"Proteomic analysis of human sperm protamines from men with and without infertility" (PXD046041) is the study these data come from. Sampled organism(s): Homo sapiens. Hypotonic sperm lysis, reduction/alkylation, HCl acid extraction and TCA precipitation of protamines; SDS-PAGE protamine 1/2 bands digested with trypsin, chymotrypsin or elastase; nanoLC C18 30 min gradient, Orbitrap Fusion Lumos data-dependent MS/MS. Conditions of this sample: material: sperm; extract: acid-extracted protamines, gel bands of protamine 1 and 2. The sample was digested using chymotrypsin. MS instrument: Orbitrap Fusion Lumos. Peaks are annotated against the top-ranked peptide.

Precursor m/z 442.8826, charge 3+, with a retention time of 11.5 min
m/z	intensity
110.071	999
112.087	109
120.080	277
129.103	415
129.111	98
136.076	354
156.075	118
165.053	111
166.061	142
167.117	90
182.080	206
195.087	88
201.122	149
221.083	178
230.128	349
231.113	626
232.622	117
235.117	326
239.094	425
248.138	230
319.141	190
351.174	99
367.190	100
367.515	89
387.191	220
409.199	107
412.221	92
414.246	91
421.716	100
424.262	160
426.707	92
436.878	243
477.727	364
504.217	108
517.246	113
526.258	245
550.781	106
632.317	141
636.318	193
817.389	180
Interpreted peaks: 110.071 Imm-H, 477.727 y8 2+, 136.076 Imm-Y, 235.117 PH internal, 120.080 Imm-F, 526.258 y9 2+, 436.878 prec-H2O 3+, 248.138 a2, 182.080 y1, 319.141 y2, 817.389 y7, 632.317 y5, 504.217 y4, 409.199 y7 2+, 351.174 y9 3+, 195.087 HG internal
Call: QFPHGQKGQHY
Estimated confidence: 99%
PTMs: none | Formula: C60H83N19O16 | Theoretical neutral mass: 1325.6265 Da | Share of listed intensity explained: 49% | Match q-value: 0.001 | Cleavage: one end was not made by the enzyme